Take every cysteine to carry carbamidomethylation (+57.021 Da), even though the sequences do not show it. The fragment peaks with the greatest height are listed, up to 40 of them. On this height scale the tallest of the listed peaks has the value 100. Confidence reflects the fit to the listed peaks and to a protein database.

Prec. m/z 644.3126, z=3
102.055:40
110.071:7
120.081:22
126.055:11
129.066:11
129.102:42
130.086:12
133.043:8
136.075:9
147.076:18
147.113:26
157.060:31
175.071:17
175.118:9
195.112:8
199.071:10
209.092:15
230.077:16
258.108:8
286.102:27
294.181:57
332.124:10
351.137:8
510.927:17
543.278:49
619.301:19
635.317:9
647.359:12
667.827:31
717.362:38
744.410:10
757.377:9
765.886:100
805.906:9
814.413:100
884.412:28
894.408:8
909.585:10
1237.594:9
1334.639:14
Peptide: SSEPPPRPAQPTNYDFK
Certainty: probable
Mods: none
Elemental formula: C86H127N23O28
Theoretical neutral mass: 1929.9221 Da
Error: -3.2 ppm
From protein: Tight junction protein ZO-1-like isoform X1 (LOC116307187, A0A6P8J083)
Residues: 1480-1496
Stretches of unproven order: P6-Q10, P11-D15
Matched peaks: 102.055 Imm-E | 120.081 Imm-F | 129.102 y1-H2O | 130.086 y1-NH3 | 136.075 Imm-Y | 147.076 a2 | 147.113 y1 | 157.060 b2-H2O | 175.071 b2 | 195.112 internal PP | 286.102 b3-H2O | 294.181 y2 | 543.278 y14(3+) | 647.359 internal PPRPAQ | 717.362 y12(2+) | 757.377 y13-NH3(2+) | 765.886 y13(2+) | 805.906 y14-NH3(2+) | 814.413 y14(2+) | 884.412 y7

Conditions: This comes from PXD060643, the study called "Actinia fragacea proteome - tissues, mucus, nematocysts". Sampled organism(s): Actinia fragacea. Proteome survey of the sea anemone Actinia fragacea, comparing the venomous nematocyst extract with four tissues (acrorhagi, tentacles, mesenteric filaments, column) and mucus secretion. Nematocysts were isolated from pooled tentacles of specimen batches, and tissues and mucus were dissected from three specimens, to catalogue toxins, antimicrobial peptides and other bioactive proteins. Experimental condition: material: nematocysts; extract: SDT buffer protein extract, trypsin digest. Digestion: trypsin. Mass spectrometer: Q Exactive HF.